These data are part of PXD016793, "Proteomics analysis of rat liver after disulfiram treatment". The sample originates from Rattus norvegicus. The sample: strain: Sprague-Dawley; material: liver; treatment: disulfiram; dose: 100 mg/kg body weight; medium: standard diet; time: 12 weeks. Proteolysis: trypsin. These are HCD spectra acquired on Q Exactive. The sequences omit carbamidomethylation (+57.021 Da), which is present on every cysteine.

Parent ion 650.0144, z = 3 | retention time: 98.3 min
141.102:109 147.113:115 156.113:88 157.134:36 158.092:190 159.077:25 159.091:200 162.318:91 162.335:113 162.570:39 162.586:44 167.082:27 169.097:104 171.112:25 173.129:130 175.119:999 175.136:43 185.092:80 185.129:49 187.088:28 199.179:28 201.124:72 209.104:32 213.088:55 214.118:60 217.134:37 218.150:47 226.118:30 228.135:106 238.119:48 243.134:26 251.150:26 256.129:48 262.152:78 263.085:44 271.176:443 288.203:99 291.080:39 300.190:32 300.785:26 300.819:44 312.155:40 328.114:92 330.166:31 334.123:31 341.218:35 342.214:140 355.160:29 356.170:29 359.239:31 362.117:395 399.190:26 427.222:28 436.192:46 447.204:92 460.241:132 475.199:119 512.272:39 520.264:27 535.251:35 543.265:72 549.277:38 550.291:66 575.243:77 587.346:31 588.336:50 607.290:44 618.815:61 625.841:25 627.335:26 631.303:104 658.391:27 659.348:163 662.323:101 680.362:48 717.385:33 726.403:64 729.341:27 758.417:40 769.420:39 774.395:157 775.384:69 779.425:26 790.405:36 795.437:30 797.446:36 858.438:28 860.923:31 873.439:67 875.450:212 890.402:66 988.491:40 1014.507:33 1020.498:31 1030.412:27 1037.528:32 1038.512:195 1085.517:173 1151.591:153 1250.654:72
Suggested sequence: APSIETVVLYTGEKPSEK
Posterior probability: 0.99
Competing matches: -
Modified residues: none | Formula: C87H142N20O30 | Monoisotopic mass: 1947.0201 Da | Error: +0.7 ppm | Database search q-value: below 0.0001 | Protein: Large ribosomal subunit protein bL32m (Mrpl32, D4AEG6) | Protein positions: 223-240 | Protein's organism: Rattus norvegicus | Stretches of unproven order: A1-P2, E5-V7, P15-E17
Peak annotations:
875.450: y8
1038.512: y9
774.395: y7
1151.591: y10
460.241: y4
147.113: y1
141.102: a2
228.135: a3
169.097: b2
1250.654: y11
588.336: y5
238.119: b3-H2O
680.362: b7-H2O
256.129: b3
312.155: int(SIE-H2O)
797.446: b8
790.405: y14^2
717.385: y6
300.190: int(TVV)
1020.498: y9-H2O
330.166: int(SIE)
427.222: int(PSIE)
627.335: int(PSIETV)
779.425: b8-H2O
625.841: y11^2